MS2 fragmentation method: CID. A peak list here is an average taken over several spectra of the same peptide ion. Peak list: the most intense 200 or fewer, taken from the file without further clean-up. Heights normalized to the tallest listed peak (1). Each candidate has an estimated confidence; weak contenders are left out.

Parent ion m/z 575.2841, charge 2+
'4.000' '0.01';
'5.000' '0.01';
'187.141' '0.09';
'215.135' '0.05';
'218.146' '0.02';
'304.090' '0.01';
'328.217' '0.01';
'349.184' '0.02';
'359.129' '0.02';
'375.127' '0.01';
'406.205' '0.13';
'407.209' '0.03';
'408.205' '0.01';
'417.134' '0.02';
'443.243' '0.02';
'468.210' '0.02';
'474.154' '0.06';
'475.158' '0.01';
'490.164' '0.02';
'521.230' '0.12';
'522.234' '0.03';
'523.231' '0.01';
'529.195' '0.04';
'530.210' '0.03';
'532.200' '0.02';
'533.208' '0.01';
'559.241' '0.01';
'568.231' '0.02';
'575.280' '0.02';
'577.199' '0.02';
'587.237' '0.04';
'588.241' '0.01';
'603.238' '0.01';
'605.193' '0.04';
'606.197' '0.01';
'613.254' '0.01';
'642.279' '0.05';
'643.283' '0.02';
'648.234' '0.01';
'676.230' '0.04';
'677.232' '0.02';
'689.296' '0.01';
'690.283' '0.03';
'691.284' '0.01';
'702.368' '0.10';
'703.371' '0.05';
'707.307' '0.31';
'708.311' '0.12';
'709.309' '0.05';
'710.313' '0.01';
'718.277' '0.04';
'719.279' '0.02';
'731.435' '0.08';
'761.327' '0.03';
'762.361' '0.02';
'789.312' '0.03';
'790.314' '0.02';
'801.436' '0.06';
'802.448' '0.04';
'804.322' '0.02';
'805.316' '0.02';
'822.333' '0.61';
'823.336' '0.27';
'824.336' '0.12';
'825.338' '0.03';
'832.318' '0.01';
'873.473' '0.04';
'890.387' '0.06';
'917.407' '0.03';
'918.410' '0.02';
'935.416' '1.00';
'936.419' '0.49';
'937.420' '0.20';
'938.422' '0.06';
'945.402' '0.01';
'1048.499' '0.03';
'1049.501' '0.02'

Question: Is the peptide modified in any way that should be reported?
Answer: No, there is none to report.

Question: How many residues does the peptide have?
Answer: Peptide length = 10 residues.

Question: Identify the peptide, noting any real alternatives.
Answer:
1. TIIDWDGMAK (very high, 99%)

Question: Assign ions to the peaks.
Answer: 935.416: y8; 822.333: y7; 936.419: y8+i; 707.307: y6; 823.336: y7+i; 937.420: y8+2i; 406.205: y4; 708.311: y6+i; 824.336: y7+2i; 521.230: y5; 187.141: a2; 938.422: y8+3i; 474.154: int. DWDG; 709.309: y6+2i; 215.135: b2; 522.234: y5+i; 407.209: y4+i; 917.407: y8-18; 690.283: y6-17; 825.338: y7+3i; 1048.499: y9; 530.210: int. IDWD; 575.280: prec(2+); 349.184: y3; 804.322: y7-18; 805.316: y7-18+i; 417.134: int. DWD; 443.243: b4; 468.210: y8(2+); 359.129: int. WDG; 1049.501: y9+i; 218.146: y2; 490.164: int. WDGM; 918.410: y8-18+i; 475.158: int. DWDG+i; 328.217: b3; 375.127: int. DGMA; 408.205: y4+2i; 304.090: int. DGM; 710.313: y6+3i; 689.296: y6-18; 691.284: y6-17+i; 523.231: y5+2i

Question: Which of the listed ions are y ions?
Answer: y2, y3, y4, y5, y6, y7, y8 and y9.